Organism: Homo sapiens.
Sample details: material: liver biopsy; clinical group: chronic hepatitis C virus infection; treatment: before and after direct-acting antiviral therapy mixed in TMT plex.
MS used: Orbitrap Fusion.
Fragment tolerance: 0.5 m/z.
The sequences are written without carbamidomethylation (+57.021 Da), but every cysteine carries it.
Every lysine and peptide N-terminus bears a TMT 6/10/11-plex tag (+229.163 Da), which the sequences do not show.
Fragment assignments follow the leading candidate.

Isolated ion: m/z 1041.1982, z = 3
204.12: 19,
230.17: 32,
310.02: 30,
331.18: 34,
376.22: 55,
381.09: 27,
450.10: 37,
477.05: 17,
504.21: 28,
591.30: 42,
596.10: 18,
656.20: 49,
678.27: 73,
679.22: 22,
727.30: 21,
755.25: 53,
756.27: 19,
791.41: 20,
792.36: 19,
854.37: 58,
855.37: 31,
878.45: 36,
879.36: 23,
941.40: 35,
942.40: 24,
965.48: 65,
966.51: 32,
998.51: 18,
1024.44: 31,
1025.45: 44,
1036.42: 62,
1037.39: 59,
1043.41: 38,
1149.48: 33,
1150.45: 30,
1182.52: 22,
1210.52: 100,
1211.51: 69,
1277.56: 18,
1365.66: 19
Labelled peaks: y1 +K at 376.22; y2 +Q at 504.21; y3 +S at 591.30; y4 +S at 678.27; y5 +L at 791.41; y6 +S at 878.45; y7 +S at 965.48; y8 +A at 1036.42; y9 +L at 1149.48; y10 +Q at 1277.56; b1 +T at 331.18; b4 +PNN at 656.20; b5 +V at 755.25; b6 +V at 854.37; b7 +S at 941.40; b10 +TPA at 1210.52; b18++ at 1043.41; b8-H2O at 1024.44; b8-NH3 at 1025.45; a5 at 727.30; a10 at 1182.52; y4 M+1 at 679.22; b5 M+1 at 756.27; b6 M+1 at 855.37; b7 M+1 at 942.40; y7 M+1 at 966.51; y9 M+1 at 1150.45; b10 M+1 at 1211.51
Matches: {"TPNNVVSTPAPS(+79.97)PDASQLASSLSSQK": "highly likely, 85%", "TPNNVVSTPAPSPDAS(+79.97)QLASSLSSQK": "less likely, 10%"}
Monoisotopic mass: 3120.5746 Da
Precursor mass error: -0.6 ppm
Organism: Homo sapiens
Measured neutral mass: 3120.573 Da